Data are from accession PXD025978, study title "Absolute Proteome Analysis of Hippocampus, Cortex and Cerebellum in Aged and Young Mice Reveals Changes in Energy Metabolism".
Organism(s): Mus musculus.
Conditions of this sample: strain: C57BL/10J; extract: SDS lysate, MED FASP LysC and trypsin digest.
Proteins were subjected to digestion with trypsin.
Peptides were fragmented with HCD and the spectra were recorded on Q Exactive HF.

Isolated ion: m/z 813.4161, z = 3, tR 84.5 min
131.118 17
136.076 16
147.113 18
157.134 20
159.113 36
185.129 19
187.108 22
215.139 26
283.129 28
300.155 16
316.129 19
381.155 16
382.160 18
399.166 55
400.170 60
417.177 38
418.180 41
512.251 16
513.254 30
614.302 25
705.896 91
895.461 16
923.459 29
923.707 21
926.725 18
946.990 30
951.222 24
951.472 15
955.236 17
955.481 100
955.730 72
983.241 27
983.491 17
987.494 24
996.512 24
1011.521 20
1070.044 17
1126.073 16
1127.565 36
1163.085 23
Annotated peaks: 147.11: y1 | 895.46: y8 | 996.51: y18^2+ | 1070.04: y19^2+ | 1127.57: y20^2+ | 1163.09: y21^2+ | 185.13: b2 | 300.16: b3 | 987.49: y18-H2O^2+ | 157.13: a2 | 136.08: Imm-Y
Putative IDs:
1. IADFGLARVIEDNEYTAREGAK - 0.90
PTMs: none; Precursor mass error: +1.1 ppm; Bond coverage: 6 of 21; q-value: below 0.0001; Order not shown by the fragments: G5-E14, Y15-A21